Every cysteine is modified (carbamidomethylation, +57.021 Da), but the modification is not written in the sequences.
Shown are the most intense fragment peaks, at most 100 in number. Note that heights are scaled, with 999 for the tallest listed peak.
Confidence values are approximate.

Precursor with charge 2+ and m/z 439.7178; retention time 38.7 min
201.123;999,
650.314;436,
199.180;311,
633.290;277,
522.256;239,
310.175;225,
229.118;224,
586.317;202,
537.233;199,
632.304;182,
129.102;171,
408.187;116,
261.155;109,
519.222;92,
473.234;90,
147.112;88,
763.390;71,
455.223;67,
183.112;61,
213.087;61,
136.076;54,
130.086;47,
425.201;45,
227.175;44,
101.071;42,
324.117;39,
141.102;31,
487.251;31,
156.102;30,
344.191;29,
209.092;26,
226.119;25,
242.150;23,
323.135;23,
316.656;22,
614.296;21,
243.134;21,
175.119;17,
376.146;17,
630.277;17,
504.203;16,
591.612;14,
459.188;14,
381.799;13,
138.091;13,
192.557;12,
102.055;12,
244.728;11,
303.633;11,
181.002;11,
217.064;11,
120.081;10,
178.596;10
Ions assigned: y1 147.11 | y2 261.16 | y3 408.19 | y4 537.23 | y5 650.31 | y6 763.39 | b2 229.12 | y1-H2O 129.10 | y1-NH3 130.09 | y3-CH4SO 344.19 | y4-CH4SO 473.23 | y4-H2O 519.22 | y5-CH4SO 586.32 | y5-H2O 632.30 | y5-NH3 633.29 | y5-H2O++ 316.66 | a2 201.12 | int. LI-CO 199.18 | int. LI 227.18 | int. IE 243.13 | E immonium 102.06
Leading candidate: DLIEM[Oxidation]NK
Confidence in the match: 99%
Mods: oxidation on M5 | Formula: C36H63N9O14S | Calculated mass: 877.4215 Da | Backbone bonds with an ion: 6 of 6 | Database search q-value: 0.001 | Observed mass: 877.421 Da | Order not shown by the fragments: none

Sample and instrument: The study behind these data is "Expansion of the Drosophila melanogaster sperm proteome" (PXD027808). This one is from Drosophila melanogaster. Sample details: strain: w1118; material: sperm from seminal vesicles; time: 7 days old; medium: cornmeal medium. Enzyme used for proteolysis: trypsin. These spectra were measured on Q Exactive.